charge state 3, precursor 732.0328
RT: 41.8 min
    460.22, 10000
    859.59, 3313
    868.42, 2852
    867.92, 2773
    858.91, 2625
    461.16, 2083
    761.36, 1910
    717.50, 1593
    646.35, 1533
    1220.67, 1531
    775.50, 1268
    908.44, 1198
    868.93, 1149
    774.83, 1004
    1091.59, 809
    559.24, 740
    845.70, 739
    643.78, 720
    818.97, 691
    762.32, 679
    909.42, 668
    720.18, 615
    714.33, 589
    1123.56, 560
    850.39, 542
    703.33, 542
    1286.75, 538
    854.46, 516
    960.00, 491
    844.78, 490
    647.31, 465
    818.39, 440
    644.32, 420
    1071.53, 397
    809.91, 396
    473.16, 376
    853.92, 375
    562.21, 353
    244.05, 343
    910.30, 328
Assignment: FETEGPHVLLYFDSVPTSR (90%)
Molecular formula: C101H148N24O31 | Calculated monoisotopic mass: 2193.0742 Da | Intensity explained: 63% | Bond coverage: 6 of 18 | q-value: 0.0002 | Observed mass: 2193.077 Da | Cleavage: one end was not made by the enzyme | Residues the ladder does not order: F1-L10, P16-R19
Ion assignments:
y2-18	244.05
y4	460.22
y4 isotope	461.16
y5	559.24
b10^2+	562.21
b11^2+	643.78
y6	646.35
y6 isotope	647.31
b12^2+	717.50
y7	761.36
y7 isotope	762.32
b13^2+	774.83
b14^2+	818.39
b15-18^2+	858.91
b15^2+	868.42
y8	908.44
y8 isotope	909.42
y9	1071.53
b10	1123.56
b11	1286.75

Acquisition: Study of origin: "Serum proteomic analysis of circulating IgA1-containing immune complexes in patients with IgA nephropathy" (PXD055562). The sample analysed here came from Homo sapiens. Sample conditions: material: blood serum; extract: monomeric IgA1 fraction. The digesting enzyme was trypsin. Run on LTQ Orbitrap Velos. Low-resolution MS/MS; allow 0.5 m/z on fragment masses.